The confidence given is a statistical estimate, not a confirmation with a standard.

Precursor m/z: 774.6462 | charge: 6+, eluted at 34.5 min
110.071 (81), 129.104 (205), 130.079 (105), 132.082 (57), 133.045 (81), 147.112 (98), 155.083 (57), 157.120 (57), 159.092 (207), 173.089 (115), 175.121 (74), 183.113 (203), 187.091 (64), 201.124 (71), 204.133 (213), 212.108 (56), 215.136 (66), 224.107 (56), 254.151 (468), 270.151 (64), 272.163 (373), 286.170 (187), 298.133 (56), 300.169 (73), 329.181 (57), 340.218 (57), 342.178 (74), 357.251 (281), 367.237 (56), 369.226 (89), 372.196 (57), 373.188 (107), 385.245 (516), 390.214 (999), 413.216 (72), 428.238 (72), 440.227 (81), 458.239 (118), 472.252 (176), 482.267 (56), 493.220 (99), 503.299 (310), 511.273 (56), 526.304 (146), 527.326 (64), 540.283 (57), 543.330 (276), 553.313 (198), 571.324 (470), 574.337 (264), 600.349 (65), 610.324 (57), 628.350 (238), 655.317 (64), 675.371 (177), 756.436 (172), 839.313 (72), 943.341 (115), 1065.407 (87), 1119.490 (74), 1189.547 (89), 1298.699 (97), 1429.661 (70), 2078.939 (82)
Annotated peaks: imm H (110.071) | y(1) (175.121) | y(4) (493.220) | y(7) (839.313) | y(9) (1065.407)
Possible identities:
#1 RPDFC(cam)PFQC(cam)PAHSHYELC(cam)GDSC(cam)PGSC(cam)PSLSAPEGC(cam)ESAC(cam)R	60%
#2 something else	40%

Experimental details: The study's record names Homo sapiens and Trypanosoma cruzi cruzi. The study develops an affinity chromatography protocol to deplete glycoproteins, albumin and immunoglobulins from mucinous pseudomyxoma peritonei tumours so that their proteome can be measured. Soft and hard mucin samples from low- and high-grade tumours were compared with control appendix and normal colon tissue by SWATH label-free quantification. The proteins had been digested by trypsin. The instrument used was TripleTOF 6600.